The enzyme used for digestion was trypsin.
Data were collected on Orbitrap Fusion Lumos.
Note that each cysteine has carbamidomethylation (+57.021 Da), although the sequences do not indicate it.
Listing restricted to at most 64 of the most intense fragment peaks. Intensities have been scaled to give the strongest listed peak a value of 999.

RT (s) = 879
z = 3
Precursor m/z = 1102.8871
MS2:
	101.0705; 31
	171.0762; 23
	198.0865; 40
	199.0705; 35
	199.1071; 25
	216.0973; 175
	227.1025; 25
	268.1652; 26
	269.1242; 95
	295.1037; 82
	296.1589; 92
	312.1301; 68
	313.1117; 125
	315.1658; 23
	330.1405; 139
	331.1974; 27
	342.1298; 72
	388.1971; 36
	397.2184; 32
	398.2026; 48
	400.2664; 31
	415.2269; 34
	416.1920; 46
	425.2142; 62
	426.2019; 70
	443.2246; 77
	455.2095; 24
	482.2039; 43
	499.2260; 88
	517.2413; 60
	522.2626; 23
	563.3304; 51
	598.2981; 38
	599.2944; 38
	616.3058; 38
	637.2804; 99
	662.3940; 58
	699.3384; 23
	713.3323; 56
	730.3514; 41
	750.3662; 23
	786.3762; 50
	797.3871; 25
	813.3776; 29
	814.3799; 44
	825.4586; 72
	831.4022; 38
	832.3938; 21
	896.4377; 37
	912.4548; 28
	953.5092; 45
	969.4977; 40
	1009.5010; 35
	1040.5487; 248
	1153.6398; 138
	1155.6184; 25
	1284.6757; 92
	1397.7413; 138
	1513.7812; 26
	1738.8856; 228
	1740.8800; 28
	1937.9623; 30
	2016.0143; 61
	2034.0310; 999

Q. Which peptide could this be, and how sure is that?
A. QSNLPGNFTVNTPPTPEDLMLSQYVYRPK
Chance of being right: 99%

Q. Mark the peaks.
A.
101.0705: a1
198.0865: b2-H2O
199.0705: b2-NH3
199.1071: TP internal
216.0973: b2
227.1025: PE internal
268.1652: LPG internal
269.1242: PGN internal
296.1589: TPP internal
312.1301: b3-H2O
313.1117: b3-NH3
315.1658: SNL internal
330.1405: b3
342.1298: PED internal
400.2664: y3
415.2269: a4
416.1920: PGNF internal
425.2142: b4-H2O
426.2019: b4-NH3
443.2246: b4
455.2095: PEDL internal
517.2413: PGNFT internal
522.2626: b5-H2O
563.3304: y4
616.3058: PGNFTV internal
637.2804: PPTPED internal
662.3940: y5
699.3384: PEDLML internal
825.4586: y6
953.5092: y7
1040.5487: y8
1153.6398: y9
1284.6757: y10
1397.7413: y11
1738.8856: y14
2016.0143: y17-H2O
2034.0310: y17

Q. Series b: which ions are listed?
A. b2, b3 and b4.

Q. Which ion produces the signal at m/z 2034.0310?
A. The peak at m/z 2034.0310 is the ion y17, which here means the last 17 residues (PPTPEDLMLSQYVYRPK), charge 1+.